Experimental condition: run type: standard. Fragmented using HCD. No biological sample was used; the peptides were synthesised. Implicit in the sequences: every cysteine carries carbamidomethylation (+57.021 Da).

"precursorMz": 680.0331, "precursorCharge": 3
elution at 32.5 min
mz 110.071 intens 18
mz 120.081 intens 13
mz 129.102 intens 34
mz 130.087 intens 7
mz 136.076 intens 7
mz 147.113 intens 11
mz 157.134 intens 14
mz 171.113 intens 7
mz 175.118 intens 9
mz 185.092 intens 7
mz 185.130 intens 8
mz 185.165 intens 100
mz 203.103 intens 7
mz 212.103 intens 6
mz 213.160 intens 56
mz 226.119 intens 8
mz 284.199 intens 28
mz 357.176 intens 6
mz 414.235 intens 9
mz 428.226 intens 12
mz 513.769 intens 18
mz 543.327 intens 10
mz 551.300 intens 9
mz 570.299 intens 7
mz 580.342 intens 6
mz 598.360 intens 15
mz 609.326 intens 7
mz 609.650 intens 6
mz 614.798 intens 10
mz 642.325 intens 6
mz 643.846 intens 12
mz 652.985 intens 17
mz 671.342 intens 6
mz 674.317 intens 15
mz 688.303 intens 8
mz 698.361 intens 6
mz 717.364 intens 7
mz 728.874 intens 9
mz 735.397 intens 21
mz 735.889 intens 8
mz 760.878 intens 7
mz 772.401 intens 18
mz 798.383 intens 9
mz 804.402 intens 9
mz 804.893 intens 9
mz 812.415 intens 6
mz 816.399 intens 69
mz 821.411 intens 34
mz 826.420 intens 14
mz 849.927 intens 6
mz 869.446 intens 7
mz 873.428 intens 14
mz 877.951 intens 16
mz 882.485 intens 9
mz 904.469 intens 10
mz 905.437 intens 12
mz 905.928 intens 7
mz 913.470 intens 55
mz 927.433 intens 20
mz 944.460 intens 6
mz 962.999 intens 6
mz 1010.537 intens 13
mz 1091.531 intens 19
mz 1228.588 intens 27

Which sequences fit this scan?
LVALGDKIHFQPYQSGHK 0.99

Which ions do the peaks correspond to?
y1 (147.113); y4 (428.226); y7 (816.399); y8 (944.460); y9 (1091.531); y10 (1228.588); y10++ (614.798); y11++ (671.342); y12++ (735.397); y14++ (821.411); y16++ (913.470); y17++ (962.999); b2 (213.160); b3 (284.199); y1-H2O (129.102); y1-NH3 (130.087); y7-H2O (798.383); y8-NH3 (927.433); y14-H2O++ (812.415); y16-H2O++ (904.469); b16-NH3++ (869.446); a2 (185.165); internal AL-CO (157.134); internal VA (171.113); internal AL (185.130); internal QP (226.119); internal ALGD (357.176); internal LGDK (414.235); imm(H) (110.071); imm(F) (120.081); imm(Y) (136.076)

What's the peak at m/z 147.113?
Peak at m/z 147.113, assigned y1: the last residue (K), charge 1+.